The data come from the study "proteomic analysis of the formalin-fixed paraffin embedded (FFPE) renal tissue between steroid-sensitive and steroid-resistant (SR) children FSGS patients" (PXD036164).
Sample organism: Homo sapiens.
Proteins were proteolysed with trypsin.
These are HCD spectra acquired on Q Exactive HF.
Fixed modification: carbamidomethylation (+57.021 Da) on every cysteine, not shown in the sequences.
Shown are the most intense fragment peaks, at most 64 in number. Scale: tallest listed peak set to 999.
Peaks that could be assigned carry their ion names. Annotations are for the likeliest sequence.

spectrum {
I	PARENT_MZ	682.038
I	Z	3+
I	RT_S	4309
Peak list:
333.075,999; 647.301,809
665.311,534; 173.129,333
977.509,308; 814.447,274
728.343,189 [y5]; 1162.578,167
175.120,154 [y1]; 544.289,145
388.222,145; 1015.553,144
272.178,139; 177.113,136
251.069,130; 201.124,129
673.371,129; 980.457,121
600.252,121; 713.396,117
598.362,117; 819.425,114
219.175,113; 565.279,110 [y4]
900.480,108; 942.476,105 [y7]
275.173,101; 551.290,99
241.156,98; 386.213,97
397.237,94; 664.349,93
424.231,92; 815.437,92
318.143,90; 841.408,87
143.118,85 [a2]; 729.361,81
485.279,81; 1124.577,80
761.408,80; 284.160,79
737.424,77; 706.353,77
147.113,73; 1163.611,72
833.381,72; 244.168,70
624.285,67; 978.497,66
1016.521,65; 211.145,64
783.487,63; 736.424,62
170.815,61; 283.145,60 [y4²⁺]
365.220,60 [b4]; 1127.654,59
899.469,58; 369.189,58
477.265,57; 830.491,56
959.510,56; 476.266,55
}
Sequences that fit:
  GLPPAVPDELLTLYFENR - highly likely
Calculated mass: 2043.0677 Da
Matched intensity: 9%
Backbone bonds with an ion: 5 of 17
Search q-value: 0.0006
From protein: Protein mono-ADP-ribosyltransferase PARP10 (PARP10, Q53GL7)
Protein positions: 17-34